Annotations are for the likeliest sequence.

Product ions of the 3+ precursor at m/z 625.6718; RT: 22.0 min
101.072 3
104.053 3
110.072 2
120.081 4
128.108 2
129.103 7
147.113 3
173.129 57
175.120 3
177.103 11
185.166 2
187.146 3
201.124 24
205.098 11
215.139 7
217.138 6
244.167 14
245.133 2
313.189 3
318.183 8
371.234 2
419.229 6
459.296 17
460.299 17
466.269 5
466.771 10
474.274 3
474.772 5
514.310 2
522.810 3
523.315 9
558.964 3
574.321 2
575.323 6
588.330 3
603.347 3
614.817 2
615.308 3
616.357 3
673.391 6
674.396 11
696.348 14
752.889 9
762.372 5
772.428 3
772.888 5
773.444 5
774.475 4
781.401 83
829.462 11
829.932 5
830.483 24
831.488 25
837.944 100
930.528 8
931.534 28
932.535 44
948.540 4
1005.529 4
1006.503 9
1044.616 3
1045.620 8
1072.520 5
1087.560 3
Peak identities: 110.072 H immonium, 173.129 a2, 175.120 y1, 201.124 b2, 371.234 b4, 558.964 y14³⁺, 588.330 y4, 614.817 y10²⁺, 696.348 y11²⁺, 752.889 y12²⁺, 772.888 y13-NH3²⁺, 781.401 y13²⁺, 837.944 y14²⁺, 1072.520 y9
Assignment: TVIGLYRPNSGEIHYR (prob. 99%)
Modified residues: none; Elemental formula: C84H131N25O24; Precursor error: +7.3 ppm; Matched intensity: 44%; Observed mass: 1873.994 Da; Order taken from the database: T1-V2, P8-E12, I13-Y15
Likely also present: GFITGVVDPSKK (2+, m/z 624.36): 147.113 y1, 205.098 b2, 318.183 b3, 419.229 b4, 459.296 y4, 574.321 y5, 575.323 b6, 673.391 y6, 930.528 y9

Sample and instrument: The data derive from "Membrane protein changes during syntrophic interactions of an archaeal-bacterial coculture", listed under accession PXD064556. Species listed for the study: Nitratidesulfovibrio vulgaris str. Hildenborough and Methanococcus maripaludis S2. Sample conditions: material: whole cells; medium: CCMA medium, anaerobic, 37 °C; time: stationary phase. Cleaved with trypsin. The mass spectrometer used was Orbitrap Exploris 480, with HCD as the fragmentation method.